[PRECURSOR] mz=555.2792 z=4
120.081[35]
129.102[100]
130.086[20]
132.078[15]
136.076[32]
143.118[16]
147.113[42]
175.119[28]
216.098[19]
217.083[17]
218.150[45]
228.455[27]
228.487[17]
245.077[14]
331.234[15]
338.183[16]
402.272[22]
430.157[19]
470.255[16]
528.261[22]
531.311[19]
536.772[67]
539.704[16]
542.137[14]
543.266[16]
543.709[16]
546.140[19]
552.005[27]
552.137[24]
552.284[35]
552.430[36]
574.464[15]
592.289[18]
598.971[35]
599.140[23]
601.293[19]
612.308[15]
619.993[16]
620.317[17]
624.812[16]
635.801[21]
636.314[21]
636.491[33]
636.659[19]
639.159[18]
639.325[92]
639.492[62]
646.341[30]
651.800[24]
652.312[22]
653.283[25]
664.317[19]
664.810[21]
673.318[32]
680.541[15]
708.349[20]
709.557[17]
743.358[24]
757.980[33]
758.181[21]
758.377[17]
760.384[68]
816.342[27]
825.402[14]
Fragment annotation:
y1+	147.113
y2+	218.150
y3+	331.234
y4+	402.272
y5+	531.311
y6+	646.341
y7+	760.384
b9++	536.772
b10++	601.293
b12++	673.318
y1-H2O+	129.102
y1-NH3+	130.086
y7-NH3+	743.358
b8-H2O++	470.255
b9-NH3++	528.261
b10-H2O++	592.289
b11-H2O++	635.801
b12-H2O++	664.317
b12-NH3++	664.810
int. NDEA	430.157
Proposed peptide: RKELSQNTDESGLNDEAIAK
Reliability: 0.99
Mods: none
Theoretical neutral mass: 2217.0873 Da
Mass error: +0.2 ppm
Intensity explained: 38%
Bond coverage: 10 of 19
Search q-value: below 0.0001
Protein match: Replication factor C subunit 1 (RFC1, P35251)
Location: 186-205
Organism: Homo sapiens
Neutral mass: 2217.088 Da

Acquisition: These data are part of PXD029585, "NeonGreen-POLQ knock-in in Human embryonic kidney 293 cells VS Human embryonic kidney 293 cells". This one is from Homo sapiens. The sample: strain: HEK-293T; material: nuclear extract; extract: mNeonGreen-Trap immunoprecipitation. Digestion was done with trypsin. Instrument and fragmentation method: Orbitrap Exploris 480, HCD.